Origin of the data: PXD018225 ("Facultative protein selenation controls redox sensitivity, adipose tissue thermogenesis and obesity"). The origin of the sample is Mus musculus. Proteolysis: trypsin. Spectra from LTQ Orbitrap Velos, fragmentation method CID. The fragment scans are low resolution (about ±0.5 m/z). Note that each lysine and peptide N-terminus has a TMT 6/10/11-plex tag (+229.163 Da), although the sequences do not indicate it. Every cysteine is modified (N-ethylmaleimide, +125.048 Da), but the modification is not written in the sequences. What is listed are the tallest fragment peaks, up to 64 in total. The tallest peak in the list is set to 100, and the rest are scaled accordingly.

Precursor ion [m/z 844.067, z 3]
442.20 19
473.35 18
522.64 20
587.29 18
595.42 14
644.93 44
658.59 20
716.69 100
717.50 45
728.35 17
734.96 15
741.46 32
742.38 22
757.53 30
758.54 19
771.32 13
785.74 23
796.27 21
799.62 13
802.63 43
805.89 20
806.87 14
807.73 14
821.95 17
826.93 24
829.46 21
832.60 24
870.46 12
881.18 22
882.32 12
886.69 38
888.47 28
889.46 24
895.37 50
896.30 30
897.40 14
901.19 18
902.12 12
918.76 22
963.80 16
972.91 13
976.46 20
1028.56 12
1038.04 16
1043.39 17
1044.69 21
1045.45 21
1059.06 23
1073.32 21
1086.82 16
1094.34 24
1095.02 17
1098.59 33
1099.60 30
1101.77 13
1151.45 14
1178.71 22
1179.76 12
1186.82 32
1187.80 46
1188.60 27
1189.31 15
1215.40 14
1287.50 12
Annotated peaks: none
Candidate peptides: unknown